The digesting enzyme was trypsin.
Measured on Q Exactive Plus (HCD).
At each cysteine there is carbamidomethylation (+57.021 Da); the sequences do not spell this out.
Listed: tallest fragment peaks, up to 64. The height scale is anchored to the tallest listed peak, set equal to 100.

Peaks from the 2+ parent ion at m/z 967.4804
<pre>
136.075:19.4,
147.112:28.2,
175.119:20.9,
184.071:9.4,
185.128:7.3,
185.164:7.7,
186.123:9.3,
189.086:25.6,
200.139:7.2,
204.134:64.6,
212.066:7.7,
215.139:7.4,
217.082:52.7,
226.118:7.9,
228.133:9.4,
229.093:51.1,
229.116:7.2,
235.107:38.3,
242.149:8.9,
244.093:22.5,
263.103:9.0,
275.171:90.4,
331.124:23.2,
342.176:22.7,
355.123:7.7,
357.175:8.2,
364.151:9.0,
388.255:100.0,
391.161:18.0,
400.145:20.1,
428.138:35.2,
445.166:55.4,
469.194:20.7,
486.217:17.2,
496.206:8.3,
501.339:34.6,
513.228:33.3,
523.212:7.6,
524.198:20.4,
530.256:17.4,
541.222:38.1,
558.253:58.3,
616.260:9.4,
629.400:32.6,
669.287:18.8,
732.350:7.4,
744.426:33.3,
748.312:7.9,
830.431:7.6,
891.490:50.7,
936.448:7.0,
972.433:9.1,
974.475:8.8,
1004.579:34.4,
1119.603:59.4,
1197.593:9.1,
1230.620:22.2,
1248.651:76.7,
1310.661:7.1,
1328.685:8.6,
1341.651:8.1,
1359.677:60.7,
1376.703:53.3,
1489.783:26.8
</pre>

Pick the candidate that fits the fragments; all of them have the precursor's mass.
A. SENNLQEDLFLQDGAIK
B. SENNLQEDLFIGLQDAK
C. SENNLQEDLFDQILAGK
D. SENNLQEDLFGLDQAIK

C fits best.

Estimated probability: 99%
Fragment ions:
m/z 388.26: y4
m/z 275.17: y3
m/z 1248.65: y11
m/z 204.13: y2
m/z 1359.68: y12-NH3
m/z 1119.60: y10
m/z 558.25: b5
m/z 445.17: b4
m/z 1376.70: y12
m/z 217.08: b2
m/z 229.09: internal NN
m/z 891.49: y8
m/z 235.11: internal FD-CO
m/z 541.22: b5-NH3
m/z 428.14: b4-NH3
m/z 501.34: y5
m/z 1004.58: y9
m/z 744.43: y7
m/z 629.40: y6
m/z 147.11: y1
m/z 1489.78: y13
m/z 189.09: a2
m/z 331.12: b3
m/z 342.18: internal NNL
m/z 244.09: internal EN
m/z 669.29: b6-NH3
m/z 391.16: internal FDQ
m/z 530.26: a5
m/z 486.22: internal LQED
m/z 228.13: internal NL
m/z 186.12: y2-H2O
m/z 263.10: internal FD
m/z 242.15: internal LQ
m/z 357.18: internal DQI
m/z 185.13: internal LA
m/z 200.14: internal NL-CO
m/z 229.12: internal DL